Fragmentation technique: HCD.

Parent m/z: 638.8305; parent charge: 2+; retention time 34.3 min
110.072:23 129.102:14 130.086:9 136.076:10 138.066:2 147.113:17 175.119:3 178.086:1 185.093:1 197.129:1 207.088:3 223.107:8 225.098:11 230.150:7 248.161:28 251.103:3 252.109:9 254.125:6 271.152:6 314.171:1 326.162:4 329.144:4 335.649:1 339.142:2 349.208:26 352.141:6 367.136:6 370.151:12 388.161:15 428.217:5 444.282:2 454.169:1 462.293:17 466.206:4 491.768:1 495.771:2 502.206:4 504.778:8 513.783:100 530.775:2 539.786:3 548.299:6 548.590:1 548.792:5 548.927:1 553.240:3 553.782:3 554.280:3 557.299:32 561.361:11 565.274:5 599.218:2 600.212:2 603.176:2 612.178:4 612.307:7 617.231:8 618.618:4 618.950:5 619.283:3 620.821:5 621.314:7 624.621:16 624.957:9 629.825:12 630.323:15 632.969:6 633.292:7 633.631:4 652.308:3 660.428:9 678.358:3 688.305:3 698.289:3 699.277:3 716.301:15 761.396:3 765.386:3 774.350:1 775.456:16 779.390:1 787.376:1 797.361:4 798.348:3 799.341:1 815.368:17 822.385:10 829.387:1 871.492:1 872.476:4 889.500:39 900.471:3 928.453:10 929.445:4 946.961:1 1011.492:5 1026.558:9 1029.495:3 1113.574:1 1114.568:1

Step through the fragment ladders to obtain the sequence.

Converting the precursor at m/z 638.8305 (2+) to neutral mass gives 1275.646 Da.

The y-ion series, read from the C-terminus, with a start of 19.018 (water plus a proton):
y1 147.113: +128.095 = K
y2 248.161: +101.048 = T
y3 349.208: +101.047 = T
y4 462.293: +113.085 = L/I
y5 561.361: +99.068 = V
y6 660.428: +99.067 = V
y7 775.456: +115.028 = D
y8 889.500: +114.044 = N
y9 1026.558: +137.058 = H
Gap between the last y ion and the whole peptide (MH+): 250.10 = possibly S + Y (order not shown)

b ladder (N-terminus first), start = proton (1.007):
b2 251.103: +250.096 = possibly S + Y (order not shown)
b3 388.161: +137.058 = H
b4 502.206: +114.045 = N
b5 617.231: +115.025 = D
b6 716.301: +99.070 = V
b7 815.368: +99.067 = V
b8 928.453: +113.085 = L/I
b9 1029.495: +101.042 = T
Subtract the last b ion from the whole peptide (MH+, less water): 229.15 = possibly K + T (order not shown)

Together the steps give [250.096 Da]HNDVVLTTK, with each open stretch written as its mass. Read L as L or I.

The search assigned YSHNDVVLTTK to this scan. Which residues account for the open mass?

250.096: YS, 250.095 by calculation
Calculated mass 1275.646 Da; observed 1275.646 Da.

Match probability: 0.99
Explained peaks: imm H 110.072, y1-H2O+ 129.102, y1-NH3+ 130.086, imm Y 136.076, y1+ 147.113, int SH-H2O 207.088, a2+ 223.107, int SH 225.098, y2-H2O+ 230.150, y2+ 248.161, b2+ 251.103, int HN 252.109, int DVV 314.171, int NDV 329.144, int SHN 339.142, y3+ 349.208, int HND 367.136, b3-H2O+ 370.151, b3+ 388.161, int NDVV 428.217, y4-H2O+ 444.282, int SHND 454.169, y4+ 462.293, int HNDV 466.206, b4+ 502.206, y9-H2O++ 504.778, y9++ 513.783, y10-H2O++ 548.299, y10++ 557.299, y5+ 561.361, b5-H2O+ 599.218, b5+ 617.231, precursor-H2O++ 629.825, precursor-NH3++ 630.323, y6+ 660.428, a6+ 688.305, b6-H2O+ 698.289, b6-NH3+ 699.277, b6+ 716.301, y7+ 775.456, a7+ 787.376, b7-H2O+ 797.361, b7-NH3+ 798.348, b7+ 815.368, y8-H2O+ 871.492, y8-NH3+ 872.476, y8+ 889.500, b8+ 928.453, b9-H2O+ 1011.492, y9+ 1026.558, b9+ 1029.495